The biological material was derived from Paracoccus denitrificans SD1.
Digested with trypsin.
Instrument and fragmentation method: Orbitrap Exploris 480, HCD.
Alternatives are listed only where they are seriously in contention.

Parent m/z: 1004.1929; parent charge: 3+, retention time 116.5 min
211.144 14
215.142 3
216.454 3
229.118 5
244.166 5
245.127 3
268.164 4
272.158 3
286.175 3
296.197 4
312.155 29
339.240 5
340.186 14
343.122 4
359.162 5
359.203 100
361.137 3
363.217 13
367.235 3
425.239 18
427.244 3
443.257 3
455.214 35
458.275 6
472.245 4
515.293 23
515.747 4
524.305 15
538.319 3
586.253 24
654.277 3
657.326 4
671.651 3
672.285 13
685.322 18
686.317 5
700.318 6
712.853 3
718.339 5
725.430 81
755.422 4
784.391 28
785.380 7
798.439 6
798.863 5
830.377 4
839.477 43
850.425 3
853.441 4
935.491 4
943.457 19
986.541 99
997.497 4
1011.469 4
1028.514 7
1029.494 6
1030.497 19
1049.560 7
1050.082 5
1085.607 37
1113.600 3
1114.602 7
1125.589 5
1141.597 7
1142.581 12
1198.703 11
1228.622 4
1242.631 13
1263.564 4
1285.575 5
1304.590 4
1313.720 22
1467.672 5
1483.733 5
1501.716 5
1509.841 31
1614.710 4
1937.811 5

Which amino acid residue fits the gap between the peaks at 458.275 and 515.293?
That is a gap of 57.018, so it matches glycine (G) (residue mass 57.021).

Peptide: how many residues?
28 residues long.

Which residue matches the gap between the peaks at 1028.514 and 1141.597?
Peak-to-peak difference 113.083; matches leucine or isoleucine (L/I), residue mass 113.084.

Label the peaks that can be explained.
int PI = 211.144 | int DL = 229.118 | y2-NH3 = 245.127 | int PLG = 268.164 | b3 = 296.197 | int PVD = 312.155 | int PIE = 340.186 | y3 = 359.203 | int SDGT = 361.137 | y7(2+) = 363.217 | int PLGV = 367.235 | int PVDL = 425.239 | int PIED = 455.214 | y4 = 458.275 | y5 = 515.293 | int PVDLV = 524.305 | b5 = 538.319 | int PIEDM = 586.253 | y7 = 725.430 | y14(2+) = 755.422 | b7 = 784.391 | y8 = 839.477 | y18(2+) = 935.491 | y9 = 986.541 | b9 = 1028.514 | y10 = 1085.607 | a10 = 1113.600 | b10 = 1141.597 | y11 = 1198.703 | b11 = 1228.622 | y12 = 1313.720 | b14-H2O = 1483.733 | b14 = 1501.716 | y14 = 1509.841

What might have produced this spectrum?
1. VVPIEDMPFLSDGTPVDLVFNPLGVPSR (99%)

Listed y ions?
y3, y4, y5, y7, y8, y9, y10, y11, y12, y14 and y18.